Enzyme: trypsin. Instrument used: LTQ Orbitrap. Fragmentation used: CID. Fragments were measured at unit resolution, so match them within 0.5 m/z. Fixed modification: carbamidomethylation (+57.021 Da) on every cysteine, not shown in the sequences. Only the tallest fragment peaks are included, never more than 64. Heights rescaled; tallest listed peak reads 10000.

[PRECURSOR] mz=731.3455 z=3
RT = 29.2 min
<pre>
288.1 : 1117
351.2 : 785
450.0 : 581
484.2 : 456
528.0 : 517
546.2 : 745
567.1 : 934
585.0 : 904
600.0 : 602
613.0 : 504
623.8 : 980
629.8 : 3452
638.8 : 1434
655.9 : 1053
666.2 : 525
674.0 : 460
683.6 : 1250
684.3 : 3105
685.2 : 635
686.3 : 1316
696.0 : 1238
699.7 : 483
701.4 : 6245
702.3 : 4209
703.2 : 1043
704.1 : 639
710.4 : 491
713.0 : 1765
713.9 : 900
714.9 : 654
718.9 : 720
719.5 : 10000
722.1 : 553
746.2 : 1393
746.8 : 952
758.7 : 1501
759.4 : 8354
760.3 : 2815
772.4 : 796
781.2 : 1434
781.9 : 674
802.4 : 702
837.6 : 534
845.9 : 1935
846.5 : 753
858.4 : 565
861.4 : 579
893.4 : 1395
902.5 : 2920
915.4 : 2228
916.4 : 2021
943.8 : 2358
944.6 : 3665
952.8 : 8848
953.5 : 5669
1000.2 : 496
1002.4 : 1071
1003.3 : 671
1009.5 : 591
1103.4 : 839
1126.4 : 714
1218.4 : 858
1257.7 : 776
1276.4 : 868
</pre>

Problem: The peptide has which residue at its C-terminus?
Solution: Arginine, symbol R.

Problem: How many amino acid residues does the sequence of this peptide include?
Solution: 18 residues long.

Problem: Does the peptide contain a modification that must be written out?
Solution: None.

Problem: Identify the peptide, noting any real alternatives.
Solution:
  TWTLEDCKLENTPSDQVR (prob. 0.90)

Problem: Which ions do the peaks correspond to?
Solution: 288.1 = b2, 351.2 = y6²⁺, 484.2 = b4-H2O, 629.8 = b10-H2O²⁺ or y16-H2O³⁺, 638.8 = b10²⁺, 684.3 = y6-NH3, 685.2 = y6-NH3 M+1, 696.0 = b11²⁺, 701.4 = y6, 746.8 = b12²⁺, 772.4 = y13-H2O²⁺, 781.2 = y13²⁺, 802.4 = y7, 845.9 = y14²⁺, 893.4 = y15-H2O²⁺, 902.5 = y15²⁺, 952.8 = y16²⁺, 1009.5 = b17²⁺, 1276.4 = b10

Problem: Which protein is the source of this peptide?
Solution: Alpha-1,3-galactosidase B (glaB, B2UNU8), residues 774 to 791.

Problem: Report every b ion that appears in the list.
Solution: b2, b10, b11, b12 and b17.